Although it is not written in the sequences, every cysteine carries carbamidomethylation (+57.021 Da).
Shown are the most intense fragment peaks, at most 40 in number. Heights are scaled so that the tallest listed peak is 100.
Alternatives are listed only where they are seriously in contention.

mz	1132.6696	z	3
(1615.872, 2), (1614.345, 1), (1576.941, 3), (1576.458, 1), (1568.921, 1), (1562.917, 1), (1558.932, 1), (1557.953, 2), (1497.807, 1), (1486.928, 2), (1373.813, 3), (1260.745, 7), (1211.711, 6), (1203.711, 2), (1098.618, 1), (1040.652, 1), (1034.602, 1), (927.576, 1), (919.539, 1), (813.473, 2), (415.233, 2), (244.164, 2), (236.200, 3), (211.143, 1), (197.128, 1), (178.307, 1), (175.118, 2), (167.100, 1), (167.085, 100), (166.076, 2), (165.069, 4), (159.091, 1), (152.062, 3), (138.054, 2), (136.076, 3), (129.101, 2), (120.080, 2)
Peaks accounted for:
| m/z | ion |
|---|---|
| 120.080 | imm(F) |
| 129.101 | y1-H2O |
| 136.076 | imm(Y) |
| 159.091 | imm(W) |
| 197.128 | b2-H2O |
| 244.164 | y2 |
| 415.233 | int PFLG |
| 813.473 | b14²⁺ |
| 919.539 | b16²⁺ |
| 927.576 | y8 |
| 1040.652 | y9 |
| 1098.618 | b9 |
| 1203.711 | y10 |
| 1211.711 | b10 |
| 1260.745 | y11 |
| 1373.813 | y12 |
| 1486.928 | y13 |
| 1557.953 | y14 |
| 1568.921 | b13 |
| 1576.458 | b28²⁺ |
Leading candidate: LTVSEWLRLLPFLGVLALLGYLAVRPFLPK selected as M+1
Probability correct: 35%
Lower-ranked matches: nothing close
Precursor neutral mass: 3394.987 Da (M+1 peak)

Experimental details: The material is from Homo sapiens. The digest was prepared with trypsin. Instrument used: Orbitrap Fusion Lumos. Fragmentation used: HCD.